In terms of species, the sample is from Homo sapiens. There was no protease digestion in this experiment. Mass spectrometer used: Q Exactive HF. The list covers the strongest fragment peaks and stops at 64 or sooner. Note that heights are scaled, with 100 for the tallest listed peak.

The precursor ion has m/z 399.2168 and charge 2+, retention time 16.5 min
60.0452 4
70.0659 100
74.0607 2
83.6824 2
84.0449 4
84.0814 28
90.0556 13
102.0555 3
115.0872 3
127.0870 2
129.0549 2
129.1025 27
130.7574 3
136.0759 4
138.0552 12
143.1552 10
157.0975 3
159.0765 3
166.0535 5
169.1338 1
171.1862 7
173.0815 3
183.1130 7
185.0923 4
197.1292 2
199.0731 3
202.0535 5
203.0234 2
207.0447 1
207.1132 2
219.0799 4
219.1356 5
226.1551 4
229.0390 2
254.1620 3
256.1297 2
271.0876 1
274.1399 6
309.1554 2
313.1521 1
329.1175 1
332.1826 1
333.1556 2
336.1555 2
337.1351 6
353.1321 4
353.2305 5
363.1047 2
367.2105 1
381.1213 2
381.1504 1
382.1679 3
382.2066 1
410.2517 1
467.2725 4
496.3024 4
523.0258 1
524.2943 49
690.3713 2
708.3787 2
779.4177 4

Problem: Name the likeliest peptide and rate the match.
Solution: RPVGGGPSA
Assignment confidence: almost certain, 99%

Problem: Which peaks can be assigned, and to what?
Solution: {"imm. S": 60.0452, "imm. P": 70.0659, "y1": 90.0556, "internal-VG-CO": 129.1025, "internal-VG": 157.0975, "y2-H2O": 159.0765, "internal-PV-CO": 169.1338, "internal-PS": 185.0923, "internal-PV": 197.1292, "b2": 254.1620, "y3-H2O": 256.1297, "y3": 274.1399, "y4-H2O": 313.1521, "b3": 353.2305, "b4": 410.2517, "b5": 467.2725, "a6": 496.3024, "b6": 524.2943, "b8-H2O": 690.3713, "b8": 708.3787}

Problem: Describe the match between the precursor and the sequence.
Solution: The expected m/z is 399.2169, making the error -0.1 ppm.